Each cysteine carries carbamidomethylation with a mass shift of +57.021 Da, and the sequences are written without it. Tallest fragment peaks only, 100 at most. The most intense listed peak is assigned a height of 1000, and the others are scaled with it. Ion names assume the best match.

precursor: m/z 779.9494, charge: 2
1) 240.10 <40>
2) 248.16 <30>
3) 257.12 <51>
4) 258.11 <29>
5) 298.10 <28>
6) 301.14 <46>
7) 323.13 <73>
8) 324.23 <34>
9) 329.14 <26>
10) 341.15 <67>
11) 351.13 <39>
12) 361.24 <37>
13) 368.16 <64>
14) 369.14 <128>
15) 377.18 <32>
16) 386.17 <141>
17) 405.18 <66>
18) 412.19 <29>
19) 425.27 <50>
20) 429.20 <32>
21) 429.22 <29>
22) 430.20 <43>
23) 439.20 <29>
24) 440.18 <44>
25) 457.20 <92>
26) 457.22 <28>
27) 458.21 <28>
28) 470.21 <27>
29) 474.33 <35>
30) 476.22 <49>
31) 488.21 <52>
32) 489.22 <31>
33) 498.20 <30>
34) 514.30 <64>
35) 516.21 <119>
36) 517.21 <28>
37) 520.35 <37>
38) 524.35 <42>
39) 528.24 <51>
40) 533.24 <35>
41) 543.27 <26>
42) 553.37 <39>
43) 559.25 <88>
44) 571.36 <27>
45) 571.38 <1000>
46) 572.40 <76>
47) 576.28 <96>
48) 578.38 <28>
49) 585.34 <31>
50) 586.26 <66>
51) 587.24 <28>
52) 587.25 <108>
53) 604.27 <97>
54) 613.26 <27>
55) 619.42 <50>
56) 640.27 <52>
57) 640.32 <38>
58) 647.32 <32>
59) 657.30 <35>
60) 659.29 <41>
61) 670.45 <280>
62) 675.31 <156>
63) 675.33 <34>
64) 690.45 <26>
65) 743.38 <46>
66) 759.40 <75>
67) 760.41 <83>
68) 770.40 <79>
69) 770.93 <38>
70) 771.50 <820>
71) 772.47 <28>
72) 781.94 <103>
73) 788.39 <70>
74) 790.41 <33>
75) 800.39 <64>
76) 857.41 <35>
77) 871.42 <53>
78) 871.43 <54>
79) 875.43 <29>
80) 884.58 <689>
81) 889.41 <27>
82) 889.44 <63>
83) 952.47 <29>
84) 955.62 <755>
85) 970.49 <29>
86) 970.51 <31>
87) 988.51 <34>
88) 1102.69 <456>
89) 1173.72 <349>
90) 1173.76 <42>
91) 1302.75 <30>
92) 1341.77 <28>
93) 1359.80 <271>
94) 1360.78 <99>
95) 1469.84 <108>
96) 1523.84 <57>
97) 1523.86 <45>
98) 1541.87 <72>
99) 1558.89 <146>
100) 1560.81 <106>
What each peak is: 248.16 y2, 361.24 y3, 474.33 y4, 571.38 y5, 670.45 y6, 771.50 y7, 884.58 y8, 955.62 y9, 1102.69 y10, 1173.72 y11, 1359.80 y13, 257.12 b3, 386.17 b4, 457.20 b5, 604.27 b6, 675.31 b7, 788.39 b8, 889.44 b9, 988.51 b10, 553.37 y5-H2O, 1341.77 y13-H2O, 1469.84 y14-H2O, 240.10 b3-NH3, 369.14 b4-NH3, 439.20 b5-H2O, 440.18 b5-NH3, 586.26 b6-H2O, 587.25 b6-NH3, 657.30 b7-H2O, 871.43 b9-H2O, 970.51 b10-H2O, 576.28 a6, 647.32 a7, 1558.89 precursor, 258.11 internal-GEA, 324.23 internal-PLI, 405.18 internal-GEAF, 425.27 internal-PLIT
Suggested sequence: AQGEAFALTVPLITK
Match confidence: very strong, 99%
Modifications: none | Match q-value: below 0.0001 | Protein: Tyrosine--tRNA ligase (tyrS, A0A3M7L9R5) | Stretches of unproven order: A1-Q2, T14-K15

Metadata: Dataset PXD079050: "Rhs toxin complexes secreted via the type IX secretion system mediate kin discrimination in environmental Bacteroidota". Sampled organism(s): Chryseobacterium nematophagum. Sample conditions: material: culture supernatant (secreted proteins); time: overnight culture; extract: TCA precipitation. Protein digestion was performed with trypsin. Recorded on timsTOF HT.